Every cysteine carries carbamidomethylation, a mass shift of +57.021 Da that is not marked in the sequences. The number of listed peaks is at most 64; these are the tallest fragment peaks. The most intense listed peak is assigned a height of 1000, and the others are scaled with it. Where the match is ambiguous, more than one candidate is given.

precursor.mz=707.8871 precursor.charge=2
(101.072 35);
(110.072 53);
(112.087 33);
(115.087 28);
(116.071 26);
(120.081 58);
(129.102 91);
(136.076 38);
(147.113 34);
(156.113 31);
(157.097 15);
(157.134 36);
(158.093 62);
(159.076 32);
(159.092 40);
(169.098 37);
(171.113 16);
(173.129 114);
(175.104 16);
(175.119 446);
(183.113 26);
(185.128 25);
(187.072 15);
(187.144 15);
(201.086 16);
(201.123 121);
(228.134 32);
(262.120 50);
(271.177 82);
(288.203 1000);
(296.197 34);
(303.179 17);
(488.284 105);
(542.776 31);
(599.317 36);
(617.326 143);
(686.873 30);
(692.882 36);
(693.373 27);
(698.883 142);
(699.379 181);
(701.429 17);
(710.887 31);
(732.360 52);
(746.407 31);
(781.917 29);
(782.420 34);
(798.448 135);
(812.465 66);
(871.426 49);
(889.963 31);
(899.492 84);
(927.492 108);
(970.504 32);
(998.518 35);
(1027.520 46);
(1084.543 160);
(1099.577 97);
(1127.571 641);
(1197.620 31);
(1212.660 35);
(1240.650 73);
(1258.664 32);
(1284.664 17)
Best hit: LSLGGVRDEAEIR (prob. 99%)
Mods: none
Molecular formula: C59H103N19O21
Calculated mass: 1413.7576 Da
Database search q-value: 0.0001
Ions assigned:
| m/z | ion |
|---|---|
| 175.12 | y1 |
| 288.20 | y2 |
| 488.28 | y4 |
| 617.33 | y5 |
| 732.36 | y6 |
| 201.12 | b2 |
| 798.45 | b8 |
| 927.49 | b9 |
| 1127.57 | b11 |
| 1240.65 | b12 |
| 158.09 | y1-17 |
| 271.18 | y2-17 |
| 599.32 | y5-18 |
| 871.43 | y7-17 |
| 970.50 | y8-17 |
| 1027.52 | y9-17 |
| 1084.54 | y10-17 |
| 542.78 | y10-17^2 |
| 1197.62 | y11-17 |
| 1284.66 | y12-17 |
| 183.11 | b2-18 |
| 296.20 | b3-18 |
| 173.13 | a2 |
| 899.49 | a9 |
| 1099.58 | a11 |
| 1212.66 | a12 |
| 698.88 | parent-18^2 |
| 699.38 | parent-17^2 |
| 129.10 | internal GV-28 |
| 157.10 | internal GV |
| 171.11 | internal LG |
| 201.09 | internal EA |
| 228.13 | internal LGG |
| 112.09 | immonium R-17 |

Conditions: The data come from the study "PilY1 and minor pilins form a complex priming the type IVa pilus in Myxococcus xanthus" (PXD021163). Species of origin: Myxococcus xanthus DK 1622. Conditions of this sample: strain: DK1622 derivative. Proteolytic enzyme: trypsin. What were the spectra measured on? Q Exactive.